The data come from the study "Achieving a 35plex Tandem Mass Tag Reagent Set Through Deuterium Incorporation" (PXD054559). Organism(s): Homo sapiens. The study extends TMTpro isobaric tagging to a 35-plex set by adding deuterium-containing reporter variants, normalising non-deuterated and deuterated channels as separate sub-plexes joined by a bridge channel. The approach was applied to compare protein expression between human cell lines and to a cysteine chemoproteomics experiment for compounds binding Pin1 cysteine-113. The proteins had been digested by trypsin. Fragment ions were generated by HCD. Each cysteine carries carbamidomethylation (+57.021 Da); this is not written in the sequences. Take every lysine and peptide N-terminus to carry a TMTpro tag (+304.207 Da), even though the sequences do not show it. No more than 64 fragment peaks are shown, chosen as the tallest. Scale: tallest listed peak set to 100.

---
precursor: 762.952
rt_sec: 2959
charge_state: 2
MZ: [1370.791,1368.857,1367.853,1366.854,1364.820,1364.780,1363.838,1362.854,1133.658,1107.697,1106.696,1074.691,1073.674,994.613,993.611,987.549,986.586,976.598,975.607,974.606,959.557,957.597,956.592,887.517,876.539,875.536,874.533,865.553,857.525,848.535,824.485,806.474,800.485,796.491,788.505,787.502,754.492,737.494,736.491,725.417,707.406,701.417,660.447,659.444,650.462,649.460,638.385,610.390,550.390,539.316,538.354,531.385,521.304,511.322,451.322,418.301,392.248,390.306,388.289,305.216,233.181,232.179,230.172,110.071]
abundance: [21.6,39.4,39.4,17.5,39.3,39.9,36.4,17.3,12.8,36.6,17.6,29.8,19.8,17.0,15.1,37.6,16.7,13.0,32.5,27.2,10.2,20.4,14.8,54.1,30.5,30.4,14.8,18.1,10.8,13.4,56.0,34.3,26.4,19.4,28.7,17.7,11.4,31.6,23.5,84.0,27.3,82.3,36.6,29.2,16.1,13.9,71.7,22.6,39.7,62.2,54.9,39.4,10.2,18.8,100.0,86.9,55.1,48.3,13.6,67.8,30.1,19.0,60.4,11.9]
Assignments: 451.322 -> y1 +K | 538.354 -> y2 +S | 701.417 -> y3 +Y | 800.485 -> y4 +V | 887.517 -> y5 +S | 986.586 -> y6 +V | 1133.658 -> y7 +F | 392.248 -> b1 +S | 539.316 -> b2 +F | 638.385 -> b3 +V | 725.417 -> b4 +S | 824.485 -> b5 +V | 987.549 -> b6 +Y | 521.304 -> b2-H2O | 707.406 -> b4-H2O | 806.474 -> b5-H2O | 511.322 -> a2 | 610.390 -> a3 | 796.491 -> a5 | 959.557 -> a6 | 305.216 -> whole tag
Leading candidate: SFVSVYSK, 99%
Modified residues: only the fixed ones | Matched intensity: 44% | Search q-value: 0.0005 | Source protein: Pre-mRNA-processing-splicing factor 8 (PRPF8, Q6P2Q9) | Organism: Homo sapiens | Precursor neutral mass: 1523.889 Da